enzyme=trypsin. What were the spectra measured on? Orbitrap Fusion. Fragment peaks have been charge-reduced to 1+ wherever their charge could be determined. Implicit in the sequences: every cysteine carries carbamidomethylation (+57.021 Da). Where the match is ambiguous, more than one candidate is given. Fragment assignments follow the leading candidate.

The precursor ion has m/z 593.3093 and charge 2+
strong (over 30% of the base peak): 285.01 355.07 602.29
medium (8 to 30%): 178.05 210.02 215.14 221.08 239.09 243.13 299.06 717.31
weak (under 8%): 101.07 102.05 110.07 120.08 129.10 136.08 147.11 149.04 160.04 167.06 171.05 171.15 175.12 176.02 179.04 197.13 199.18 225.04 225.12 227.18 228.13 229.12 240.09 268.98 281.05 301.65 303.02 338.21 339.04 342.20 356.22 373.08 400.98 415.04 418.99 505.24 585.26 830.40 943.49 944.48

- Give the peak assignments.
  - y(1) +R, 175.12
- y(4) +SQD, 505.24
- y(5) +P, 602.29
- y(5)++, 301.65
- y(6) +D, 717.31
- y(7) +L, 830.40
- y(8) +L, 943.49
- b(2) +EL, 243.13
- b(3) +L, 356.22
- y(5)-NH3, 585.26
- b(2)-H2O, 225.12
- b(3)-H2O, 338.21
- a(1), 102.05
- a(2), 215.14
- int. LLD, 342.20
- Imm-Q, 101.07

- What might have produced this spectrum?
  {"ELLLDPSQDR": "secure"}

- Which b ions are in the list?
  b2 and b3.

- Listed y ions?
  y1, y4, y5, y6, y7 and y8.

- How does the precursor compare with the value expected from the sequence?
  Theoretical m/z = 593.3091, thus error = +0.3 ppm.